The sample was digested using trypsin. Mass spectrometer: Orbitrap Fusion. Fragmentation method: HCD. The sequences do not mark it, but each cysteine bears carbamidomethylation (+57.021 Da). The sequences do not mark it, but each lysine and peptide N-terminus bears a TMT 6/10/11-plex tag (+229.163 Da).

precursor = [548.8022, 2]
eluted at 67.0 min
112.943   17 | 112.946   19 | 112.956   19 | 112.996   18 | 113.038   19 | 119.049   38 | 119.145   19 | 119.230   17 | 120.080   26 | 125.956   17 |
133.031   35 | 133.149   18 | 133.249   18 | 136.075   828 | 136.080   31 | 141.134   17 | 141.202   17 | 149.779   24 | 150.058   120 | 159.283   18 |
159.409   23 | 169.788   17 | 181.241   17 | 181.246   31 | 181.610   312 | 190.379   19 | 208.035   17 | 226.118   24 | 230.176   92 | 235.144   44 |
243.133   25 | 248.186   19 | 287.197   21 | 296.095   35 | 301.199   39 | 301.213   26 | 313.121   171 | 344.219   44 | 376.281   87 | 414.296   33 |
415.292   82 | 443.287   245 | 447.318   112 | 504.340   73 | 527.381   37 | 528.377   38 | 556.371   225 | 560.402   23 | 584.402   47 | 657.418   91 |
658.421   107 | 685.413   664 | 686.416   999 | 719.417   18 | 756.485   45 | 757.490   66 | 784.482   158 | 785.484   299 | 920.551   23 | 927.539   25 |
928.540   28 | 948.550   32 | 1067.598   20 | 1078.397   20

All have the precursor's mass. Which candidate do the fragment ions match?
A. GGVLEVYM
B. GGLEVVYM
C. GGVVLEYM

Answer A: GGVLEVYM.

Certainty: 99%
Peaks accounted for:
136.08: Y immonium
150.06: y1
287.20: b1
313.12: y2
344.22: b2
415.29: a3
443.29: b3
528.38: a4
556.37: b4
657.42: a5
685.41: b5
756.49: a6
784.48: b6